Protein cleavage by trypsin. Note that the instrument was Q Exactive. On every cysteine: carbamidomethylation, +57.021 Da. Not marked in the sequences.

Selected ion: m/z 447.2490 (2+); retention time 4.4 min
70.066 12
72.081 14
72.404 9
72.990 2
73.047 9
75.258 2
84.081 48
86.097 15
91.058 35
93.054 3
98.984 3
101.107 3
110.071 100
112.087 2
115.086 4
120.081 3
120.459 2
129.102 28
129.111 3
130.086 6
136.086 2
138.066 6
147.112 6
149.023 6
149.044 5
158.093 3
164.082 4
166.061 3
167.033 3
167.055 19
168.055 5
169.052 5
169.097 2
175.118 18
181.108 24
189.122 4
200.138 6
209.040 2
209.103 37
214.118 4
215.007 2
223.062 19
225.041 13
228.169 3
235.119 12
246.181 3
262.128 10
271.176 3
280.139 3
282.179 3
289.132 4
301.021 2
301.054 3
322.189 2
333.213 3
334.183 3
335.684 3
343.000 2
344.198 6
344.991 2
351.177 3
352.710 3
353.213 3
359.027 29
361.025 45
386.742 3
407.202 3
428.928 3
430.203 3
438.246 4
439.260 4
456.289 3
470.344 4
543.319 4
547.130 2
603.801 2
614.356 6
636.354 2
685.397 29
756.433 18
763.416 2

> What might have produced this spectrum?
HAAASPALR
Estimated confidence: very high
Alternatives: none

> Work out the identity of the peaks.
{"175.118": "y1", "456.289": "y4", "543.319": "y5", "614.356": "y6", "685.397": "y7", "756.433": "y8", "209.103": "b2", "280.139": "b3", "351.177": "b4", "158.093": "y1-NH3", "271.176": "y2-NH3", "439.260": "y4-NH3", "262.128": "b3-H2O", "181.108": "a2", "438.246": "prec-H2O(2+)", "214.118": "internal AAA", "282.179": "internal PAL", "70.066": "imm(P)", "86.097": "imm(L/I)", "110.071": "imm(H)", "112.087": "imm(R-NH3)", "129.111": "imm(R)"}

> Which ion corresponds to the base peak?
The ion at m/z 110.071 is imm(H), corresponding to the immonium ion of histidine.

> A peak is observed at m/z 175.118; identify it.
The peak at m/z 175.118 comes from y1, that is, the last residue (R), charge 1+.